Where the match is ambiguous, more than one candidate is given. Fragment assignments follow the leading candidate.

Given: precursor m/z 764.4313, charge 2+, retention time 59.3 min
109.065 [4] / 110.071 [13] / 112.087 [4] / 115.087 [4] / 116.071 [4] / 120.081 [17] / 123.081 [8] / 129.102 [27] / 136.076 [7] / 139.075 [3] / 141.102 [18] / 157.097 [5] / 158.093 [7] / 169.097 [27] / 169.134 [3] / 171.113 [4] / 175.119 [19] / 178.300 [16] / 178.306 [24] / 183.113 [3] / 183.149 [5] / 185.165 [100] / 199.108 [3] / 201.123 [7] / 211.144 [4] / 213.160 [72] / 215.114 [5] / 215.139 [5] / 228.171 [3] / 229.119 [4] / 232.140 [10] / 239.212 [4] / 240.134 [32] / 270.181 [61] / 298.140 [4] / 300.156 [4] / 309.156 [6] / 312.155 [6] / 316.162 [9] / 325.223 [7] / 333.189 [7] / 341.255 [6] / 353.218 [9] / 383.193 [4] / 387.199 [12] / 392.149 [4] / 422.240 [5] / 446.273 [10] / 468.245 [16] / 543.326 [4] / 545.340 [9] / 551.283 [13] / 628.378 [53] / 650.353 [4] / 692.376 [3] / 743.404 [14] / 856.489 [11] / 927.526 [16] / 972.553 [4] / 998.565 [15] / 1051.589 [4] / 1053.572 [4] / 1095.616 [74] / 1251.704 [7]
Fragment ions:
  175.119 y(1) +R
  232.140 y(2) +G
  333.189 y(3) +T
  446.273 y(4) +L
  545.340 y(5) +V
  692.376 y(6) +M(+15.99)
  213.160 b(2) +LV
  270.181 b(3) +G
  158.093 y(1)-NH3
  215.114 y(2)-NH3
  316.162 y(3)-NH3
  628.378 y(6)-CH4SO
  743.404 y(7)-CH4SO
  856.489 y(8)-CH4SO
  927.526 y(9)-CH4SO
  998.565 y(10)-CH4SO
  1095.616 y(11)-CH4SO
  1251.704 y(13)-CH4SO
  185.165 a(2)
  240.134 PAA internal
  300.156 ALD internal
  353.218 VGVP internal
  468.245 PAALD internal
  112.087 immonium R-NH3
Top candidate: LVGVPAALDM(+15.99)VLTGR, probability 99%
Monoisotopic mass: 1526.8490 Da
Mass error: -0.7 ppm
Share of listed intensity explained: 65%
Backbone bonds with an ion: 8 of 14
Source protein: Trifunctional enzyme subunit alpha, mitochondrial (O3P69_019337, A0AAW0SVH0)
Residues: 187-201
Measured neutral mass: 1526.848 Da
Order not fixed by the main ion series: L1-V2, V4-D9

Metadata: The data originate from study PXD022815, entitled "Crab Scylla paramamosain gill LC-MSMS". The origin of the sample is Scylla paramamosain. Proteins were cut into peptides with trypsin. Instrument = Orbitrap Fusion Lumos; fragmentation = HCD.